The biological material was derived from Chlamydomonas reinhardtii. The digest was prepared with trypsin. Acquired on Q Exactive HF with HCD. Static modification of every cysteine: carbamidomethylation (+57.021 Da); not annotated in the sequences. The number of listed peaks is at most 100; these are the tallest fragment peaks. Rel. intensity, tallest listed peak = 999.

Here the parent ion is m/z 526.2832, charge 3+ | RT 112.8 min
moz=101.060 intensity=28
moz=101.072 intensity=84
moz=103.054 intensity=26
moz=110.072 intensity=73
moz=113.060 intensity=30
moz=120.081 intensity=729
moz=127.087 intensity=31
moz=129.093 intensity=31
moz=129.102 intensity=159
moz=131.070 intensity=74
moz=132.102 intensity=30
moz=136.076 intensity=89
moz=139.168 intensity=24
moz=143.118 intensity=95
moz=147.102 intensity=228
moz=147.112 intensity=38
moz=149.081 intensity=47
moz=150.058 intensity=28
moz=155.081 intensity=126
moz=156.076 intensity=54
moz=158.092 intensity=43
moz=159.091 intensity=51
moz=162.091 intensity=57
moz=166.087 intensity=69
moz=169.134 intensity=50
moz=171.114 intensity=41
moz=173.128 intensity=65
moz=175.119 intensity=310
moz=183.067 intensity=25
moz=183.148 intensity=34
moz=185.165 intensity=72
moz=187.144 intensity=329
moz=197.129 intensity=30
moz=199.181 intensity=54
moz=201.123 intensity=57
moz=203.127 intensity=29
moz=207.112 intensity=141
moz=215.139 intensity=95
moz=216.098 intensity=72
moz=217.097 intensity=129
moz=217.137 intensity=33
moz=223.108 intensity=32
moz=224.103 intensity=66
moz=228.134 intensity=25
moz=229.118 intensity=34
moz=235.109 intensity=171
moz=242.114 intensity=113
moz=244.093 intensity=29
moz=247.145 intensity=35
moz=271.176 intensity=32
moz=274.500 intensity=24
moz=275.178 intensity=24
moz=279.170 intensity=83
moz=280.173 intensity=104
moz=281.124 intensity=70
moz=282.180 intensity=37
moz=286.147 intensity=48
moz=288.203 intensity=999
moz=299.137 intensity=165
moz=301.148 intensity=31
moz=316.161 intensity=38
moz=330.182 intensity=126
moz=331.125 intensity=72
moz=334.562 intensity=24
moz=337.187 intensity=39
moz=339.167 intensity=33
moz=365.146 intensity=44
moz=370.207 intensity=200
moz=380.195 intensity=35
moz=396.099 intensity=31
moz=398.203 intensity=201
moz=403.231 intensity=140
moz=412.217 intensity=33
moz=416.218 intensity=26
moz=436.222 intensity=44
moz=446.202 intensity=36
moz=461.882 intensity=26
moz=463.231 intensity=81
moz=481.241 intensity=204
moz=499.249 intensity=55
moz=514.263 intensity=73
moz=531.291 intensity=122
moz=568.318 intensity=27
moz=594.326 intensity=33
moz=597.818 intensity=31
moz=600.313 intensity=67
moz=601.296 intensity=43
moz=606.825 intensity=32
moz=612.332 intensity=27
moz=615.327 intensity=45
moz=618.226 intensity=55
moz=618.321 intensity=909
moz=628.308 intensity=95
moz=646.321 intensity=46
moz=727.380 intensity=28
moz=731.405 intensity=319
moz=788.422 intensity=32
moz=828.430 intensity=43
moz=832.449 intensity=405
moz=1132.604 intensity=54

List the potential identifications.
FSLPGSGVTLSQDLR (confidence 0.99)

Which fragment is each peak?
mz,ion
101.072,immonium Q
120.081,immonium F
127.087,int(PG-CO)
155.081,int(PG)
158.092,y(1)-NH3
173.128,int(SL-CO)
175.119,y(1)
187.144,int(TL-CO)
197.129,int(TL-H2O)
201.123,int(SL)
207.112,a(2)
215.139,int(TL)
216.098,int(SQ)
217.097,b(2)-H2O
224.103,int(PGS-H2O)
229.118,int(DL)
235.109,b(2)
242.114,int(PGS)
244.093,int(QD)
271.176,y(2)-NH3
288.203,y(2)
299.137,int(PGSG)
301.148,y(5)-NH3++
330.182,b(3)-H2O
331.125,int(SQD)
398.203,int(PGSGV)
403.231,y(3)
499.249,int(PGSGVT)
514.263,y(4)-NH3
531.291,y(4)
600.313,y(5)-H2O
601.296,y(5)-NH3
606.825,y(12)-NH3++
615.327,y(12)++
618.321,y(5)
628.308,b(7)-H2O
646.321,b(7)
727.380,b(8)-H2O
731.405,y(6)
828.430,b(9)-H2O
832.449,y(7)
1132.604,y(11)

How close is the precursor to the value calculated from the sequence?
By calculation the m/z is 526.2825, which means an error of +1.3 ppm.

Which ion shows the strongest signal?
What appears at m/z 288.203 is y(2), namely the last 2 residues (LR), charge 1+.

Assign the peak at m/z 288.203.
The identity of the m/z 288.203 peak is y(2): the last 2 residues (LR), charge 1+.